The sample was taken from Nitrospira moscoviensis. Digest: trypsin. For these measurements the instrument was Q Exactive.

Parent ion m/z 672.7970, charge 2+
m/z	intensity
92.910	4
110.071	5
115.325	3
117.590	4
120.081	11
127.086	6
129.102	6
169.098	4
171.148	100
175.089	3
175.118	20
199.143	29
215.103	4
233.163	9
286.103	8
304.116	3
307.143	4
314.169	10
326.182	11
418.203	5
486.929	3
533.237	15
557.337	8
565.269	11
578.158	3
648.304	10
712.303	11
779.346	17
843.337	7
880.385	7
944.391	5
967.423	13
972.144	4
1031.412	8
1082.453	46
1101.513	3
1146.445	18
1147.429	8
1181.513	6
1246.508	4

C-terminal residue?
Arginine (R)

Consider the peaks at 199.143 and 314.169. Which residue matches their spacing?
Gap 115.026: aspartate (D), residue mass 115.027.

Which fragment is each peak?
{"171.148": "a2", "1082.453": "y9-64", "199.143": "b2", "175.118": "y1", "1146.445": "y9", "779.346": "y6-64", "967.423": "y8-64", "565.269": "y4", "120.081": "imm(F)", "712.303": "y5", "314.169": "b3", "648.304": "y5-64", "1031.412": "y8", "843.337": "y6", "1181.513": "y10-64", "418.203": "y3", "944.391": "y7", "215.103": "internal VD"}

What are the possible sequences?
VVDSTMM[Oxidation]FNER
Posterior probability: 0.95
Next best: none found